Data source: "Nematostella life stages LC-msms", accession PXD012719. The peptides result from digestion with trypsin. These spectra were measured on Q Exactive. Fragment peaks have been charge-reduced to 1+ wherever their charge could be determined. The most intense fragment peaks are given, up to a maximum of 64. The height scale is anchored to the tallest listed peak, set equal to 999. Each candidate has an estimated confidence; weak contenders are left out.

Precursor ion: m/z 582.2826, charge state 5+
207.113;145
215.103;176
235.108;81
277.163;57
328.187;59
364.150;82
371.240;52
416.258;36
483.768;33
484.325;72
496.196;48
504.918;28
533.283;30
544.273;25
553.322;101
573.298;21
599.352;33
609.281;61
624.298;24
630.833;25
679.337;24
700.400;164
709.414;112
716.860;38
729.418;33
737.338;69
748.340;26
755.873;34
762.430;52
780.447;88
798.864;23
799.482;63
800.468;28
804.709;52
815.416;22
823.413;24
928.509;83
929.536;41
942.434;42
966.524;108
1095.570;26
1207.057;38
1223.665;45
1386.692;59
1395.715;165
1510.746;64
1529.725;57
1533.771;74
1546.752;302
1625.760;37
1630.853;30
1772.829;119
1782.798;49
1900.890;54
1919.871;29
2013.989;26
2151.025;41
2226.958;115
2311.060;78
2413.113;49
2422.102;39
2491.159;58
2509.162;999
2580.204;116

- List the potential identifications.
  * DVLAPTC(cam)HIQFDDGDKEWAGVHQIR (0.99)

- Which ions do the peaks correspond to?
  215.103 → b2
277.163 → y4^2
328.187 → b3
416.258 → y3
483.768 → y8^2
496.196 → int PTC(cam)H
553.322 → y4
609.281 → int PTC(cam)HI
709.414 → y6
737.338 → int PTC(cam)HIQ
748.340 → b13-NH3^2
755.873 → y13^2
780.447 → y7
804.709 → y20^3
942.434 → y16-NH3^2
966.524 → y8
1095.570 → y9
1223.665 → y10
1395.715 → y12
1510.746 → y13
1625.760 → y14
1772.829 → y15
1900.890 → y16
2013.989 → y17
2151.025 → y18
2311.060 → y19
2491.159 → y21-H2O
2509.162 → y21
2580.204 → y22

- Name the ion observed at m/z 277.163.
  What appears at m/z 277.163 is y4^2, namely the last 4 residues (HQIR), charge 2+.

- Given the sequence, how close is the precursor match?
  Against the calculated m/z of 582.2827, the error is -0.1 ppm.

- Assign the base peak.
  The peak at m/z 2509.162 belongs to y21, i.e. the last 21 residues (PTCHIQFDDGDKEWAGVHQIR), charge 1+.